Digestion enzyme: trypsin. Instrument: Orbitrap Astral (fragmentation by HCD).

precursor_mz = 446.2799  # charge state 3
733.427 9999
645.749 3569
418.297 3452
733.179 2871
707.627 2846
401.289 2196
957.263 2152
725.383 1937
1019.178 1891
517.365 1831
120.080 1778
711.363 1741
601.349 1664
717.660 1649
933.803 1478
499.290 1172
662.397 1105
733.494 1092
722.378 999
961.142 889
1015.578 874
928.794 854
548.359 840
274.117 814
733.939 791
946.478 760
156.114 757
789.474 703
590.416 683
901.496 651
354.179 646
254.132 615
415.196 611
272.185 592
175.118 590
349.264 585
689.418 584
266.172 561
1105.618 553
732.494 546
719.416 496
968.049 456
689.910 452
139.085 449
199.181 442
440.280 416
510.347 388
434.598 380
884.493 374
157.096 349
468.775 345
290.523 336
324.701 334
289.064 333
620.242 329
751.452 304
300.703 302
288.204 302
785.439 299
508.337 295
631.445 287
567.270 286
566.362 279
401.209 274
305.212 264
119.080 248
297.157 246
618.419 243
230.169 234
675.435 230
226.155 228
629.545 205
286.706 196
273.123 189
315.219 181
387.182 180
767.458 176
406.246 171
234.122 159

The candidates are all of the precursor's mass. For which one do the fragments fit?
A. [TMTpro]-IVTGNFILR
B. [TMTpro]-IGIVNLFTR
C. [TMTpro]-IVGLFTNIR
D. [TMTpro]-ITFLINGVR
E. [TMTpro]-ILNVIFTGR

The answer is [TMTpro]-IVTGNFILR, option A.

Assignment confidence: 99%
Interpreted peaks:
* 120.080 = imm(F)
* 175.118 = y1
* 266.172 = y4-17^2
* 288.204 = y2
* 305.212 = whole tag
* 401.289 = y3
* 418.297 = b1
* 440.280 = precursor-18^3
* 517.365 = b2
* 548.359 = y4
* 590.416 = a3
* 618.419 = b3
* 662.397 = y5
* 675.435 = b4
* 719.416 = y6
* 789.474 = b5